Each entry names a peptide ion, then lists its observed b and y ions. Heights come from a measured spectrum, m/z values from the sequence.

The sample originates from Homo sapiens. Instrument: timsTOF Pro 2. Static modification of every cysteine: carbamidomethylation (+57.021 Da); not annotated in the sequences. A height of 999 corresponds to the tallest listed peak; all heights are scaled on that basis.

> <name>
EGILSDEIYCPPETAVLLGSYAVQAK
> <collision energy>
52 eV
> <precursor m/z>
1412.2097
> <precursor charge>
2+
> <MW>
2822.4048
Product m/z | intensity | annotation
---: | ---: | ---:
516.314 | 594 | y_5
744.341 | 999 | b_7
766.409 | 417 | y_7
823.431 | 569 | y_8
857.425 | 746 | b_8
936.515 | 253 | y_9
1020.488 | 152 | b_9
1148.667 | 266 | y_11
1180.519 | 506 | b_10
1449.795 | 569 | y_14
1643.900 | 696 | y_16

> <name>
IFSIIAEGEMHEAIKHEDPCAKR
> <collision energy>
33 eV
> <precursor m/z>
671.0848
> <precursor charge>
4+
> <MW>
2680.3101
Product m/z | intensity | annotation
---: | ---: | ---:
261.160 | 234 | b_2
348.192 | 44 | b_3
506.735 | 173 | y_8 2+
570.783 | 294 | y_9 2+
627.325 | 40 | y_10 2+
631.334 | 999 | y_5
679.326 | 105 | b_12 2+
714.845 | 330 | b_13 2+
727.364 | 205 | y_12 2+
746.361 | 44 | y_6
771.387 | 109 | b_14 2+
795.894 | 205 | y_13 2+
861.414 | 383 | y_14 2+
875.404 | 48 | y_7
954.446 | 205 | y_16 2+
1012.463 | 193 | y_8
1018.967 | 85 | y_17 2+
1054.486 | 85 | y_18 2+
1111.028 | 137 | y_19 2+
1140.558 | 262 | y_9
1453.722 | 153 | y_12
1590.781 | 101 | y_13

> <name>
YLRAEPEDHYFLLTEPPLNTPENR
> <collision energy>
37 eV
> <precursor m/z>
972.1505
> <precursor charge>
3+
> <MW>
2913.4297
Product m/z | intensity | annotation
---: | ---: | ---:
470.746 | 204 | y_8 2+
515.257 | 348 | y_4
519.272 | 893 | y_9 2+
556.262 | 159 | b_9 2+
616.305 | 76 | y_5
633.336 | 197 | b_5
634.318 | 553 | y_11 2+
637.794 | 83 | b_10 2+
711.328 | 174 | b_11 2+
730.348 | 325 | y_6
767.870 | 568 | b_12 2+
824.412 | 674 | b_13 2+
859.431 | 272 | b_7
874.936 | 280 | b_14 2+
939.457 | 469 | b_15 2+
940.485 | 386 | y_8
974.458 | 401 | b_8
987.983 | 379 | b_16 2+
1037.537 | 999 | y_9
1111.517 | 348 | b_9
1141.558 | 379 | y_19 2+
1166.580 | 76 | y_10
1200.597 | 318 | b_20 2+
1267.628 | 83 | y_11
1274.580 | 515 | b_10
1380.712 | 242 | y_12

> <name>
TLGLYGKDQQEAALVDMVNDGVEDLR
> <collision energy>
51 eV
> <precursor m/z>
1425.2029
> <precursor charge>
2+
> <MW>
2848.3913
Product m/z | intensity | annotation
---: | ---: | ---:
288.203 | 999 | y_2
688.362 | 478 | y_6
733.424 | 847 | b_7
803.389 | 456 | y_7
1147.541 | 521 | y_10
1474.721 | 543 | y_13